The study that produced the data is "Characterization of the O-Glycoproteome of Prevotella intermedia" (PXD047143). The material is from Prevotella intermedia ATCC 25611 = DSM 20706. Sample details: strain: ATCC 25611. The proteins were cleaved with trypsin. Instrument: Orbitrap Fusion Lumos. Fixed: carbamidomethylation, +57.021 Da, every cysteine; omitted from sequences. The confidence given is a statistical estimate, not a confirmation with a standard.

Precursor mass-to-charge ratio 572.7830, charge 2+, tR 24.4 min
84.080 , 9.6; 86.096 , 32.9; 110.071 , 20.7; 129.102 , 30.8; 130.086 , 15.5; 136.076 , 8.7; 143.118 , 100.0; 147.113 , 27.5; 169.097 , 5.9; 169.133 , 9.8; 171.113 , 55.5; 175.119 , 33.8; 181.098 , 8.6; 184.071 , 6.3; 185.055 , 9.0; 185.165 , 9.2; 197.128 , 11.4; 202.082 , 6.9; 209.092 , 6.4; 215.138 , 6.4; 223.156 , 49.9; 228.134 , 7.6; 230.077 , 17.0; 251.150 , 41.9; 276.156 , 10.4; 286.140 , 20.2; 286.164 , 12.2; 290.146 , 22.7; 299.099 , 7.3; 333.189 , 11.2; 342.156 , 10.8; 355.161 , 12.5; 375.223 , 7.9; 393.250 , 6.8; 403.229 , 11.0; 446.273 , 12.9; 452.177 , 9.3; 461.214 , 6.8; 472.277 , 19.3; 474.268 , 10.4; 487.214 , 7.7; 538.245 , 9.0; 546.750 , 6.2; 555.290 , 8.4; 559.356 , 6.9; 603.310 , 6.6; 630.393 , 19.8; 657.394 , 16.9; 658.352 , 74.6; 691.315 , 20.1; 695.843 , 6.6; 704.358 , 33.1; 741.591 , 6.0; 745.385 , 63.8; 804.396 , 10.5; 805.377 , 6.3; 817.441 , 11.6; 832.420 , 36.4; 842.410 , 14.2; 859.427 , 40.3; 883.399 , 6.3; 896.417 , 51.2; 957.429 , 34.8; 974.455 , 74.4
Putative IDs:
  GLDNSSPAIDR	0.99
PTMs: none | Elemental formula: C46H77N15O19 | Theoretical neutral mass: 1143.5520 Da | Precursor mass error: -0.5 ppm | Share of listed intensity explained: 49% | Bonds covered: 9 of 10 | Observed mass: 1143.551 Da | Order taken from the database: G1-L2
Peak annotations:
| m/z | ion |
|---|---|
| 86.096 | Imm-L/I |
| 143.118 | a2 |
| 169.097 | int. PA |
| 171.113 | b2 |
| 175.119 | y1 |
| 184.071 | int. NS-H2O |
| 202.082 | int. NS |
| 230.077 | int. DN |
| 286.140 | b3 |
| 286.164 | y5++ |
| 290.146 | y2 |
| 403.229 | y3 |
| 474.268 | y4 |
| 487.214 | b5 |
| 658.352 | y6 |
| 745.385 | y7 |
| 859.427 | y8 |
| 957.429 | y9-NH3 |
| 974.455 | y9 |
Likely interfering peptide: EPVITNNEVK/2 at m/z 571.81, with y1 147.113, y3 375.223, y5 603.310, y6 704.358, y7 817.441